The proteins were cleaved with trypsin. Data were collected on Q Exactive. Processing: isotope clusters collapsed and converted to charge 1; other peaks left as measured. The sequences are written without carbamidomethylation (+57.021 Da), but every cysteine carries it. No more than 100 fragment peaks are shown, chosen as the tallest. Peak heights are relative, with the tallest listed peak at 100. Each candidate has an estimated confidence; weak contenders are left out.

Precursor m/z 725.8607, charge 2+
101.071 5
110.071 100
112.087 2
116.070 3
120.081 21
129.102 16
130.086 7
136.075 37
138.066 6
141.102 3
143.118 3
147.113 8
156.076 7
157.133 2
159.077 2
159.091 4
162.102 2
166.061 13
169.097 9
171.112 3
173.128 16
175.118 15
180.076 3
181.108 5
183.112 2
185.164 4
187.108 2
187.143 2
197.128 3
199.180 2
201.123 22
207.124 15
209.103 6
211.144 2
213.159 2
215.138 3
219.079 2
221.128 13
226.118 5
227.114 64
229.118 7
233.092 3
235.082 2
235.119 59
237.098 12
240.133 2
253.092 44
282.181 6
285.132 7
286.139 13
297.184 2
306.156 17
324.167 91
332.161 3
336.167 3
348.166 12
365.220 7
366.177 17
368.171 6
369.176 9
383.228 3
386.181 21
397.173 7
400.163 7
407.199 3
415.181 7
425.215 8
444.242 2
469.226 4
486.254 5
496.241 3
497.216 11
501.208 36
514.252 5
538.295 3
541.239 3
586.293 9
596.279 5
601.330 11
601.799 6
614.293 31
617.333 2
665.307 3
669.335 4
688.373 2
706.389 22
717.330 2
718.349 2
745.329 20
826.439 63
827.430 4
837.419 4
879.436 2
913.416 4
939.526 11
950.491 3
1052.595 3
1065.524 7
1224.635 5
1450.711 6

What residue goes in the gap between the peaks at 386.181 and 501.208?
Here the gap is 115.027, a match for aspartate (D) with its residue mass of 115.027.

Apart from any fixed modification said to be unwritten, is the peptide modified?
No modifications to list.

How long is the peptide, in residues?
Its length is 13 residues.

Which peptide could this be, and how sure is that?
  TFHDLMPAITPHA: high, 99%

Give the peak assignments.
110.071	imm H
324.167	y3
227.114	y2
235.119	internal PH
253.092	internal HD
501.208	b4
614.293	b5
706.389	y7
201.123	internal DL-CO
386.181	b3
120.081	imm F
745.329	b6
366.177	internal HDL
306.156	y3-H2O
207.124	internal PH-CO
221.128	a2
497.216	internal HDLM
169.097	internal PA
586.293	a5
425.215	y4
229.118	internal DL
400.163	internal FHD
285.132	internal FH
1065.524	y10
1450.711	p
601.799	y11 2+
209.103	y2-H2O
368.171	b3-H2O
282.181	internal PAI
596.279	b5-H2O
837.419	y8
913.416	b8
538.295	y5
383.228	internal PAIT
407.199	y4-H2O
197.128	internal IT-H2O
215.138	internal IT
336.167	internal TPH
141.102	internal PA-CO
688.373	y7-H2O
187.143	internal IT-CO

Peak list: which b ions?
b3, b4, b5, b6 and b8.

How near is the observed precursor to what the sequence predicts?
That is an error of -0.4 ppm, since the calculated m/z is 725.8610.

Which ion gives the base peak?
The signal at m/z 110.071 corresponds to imm H, namely the immonium ion of histidine.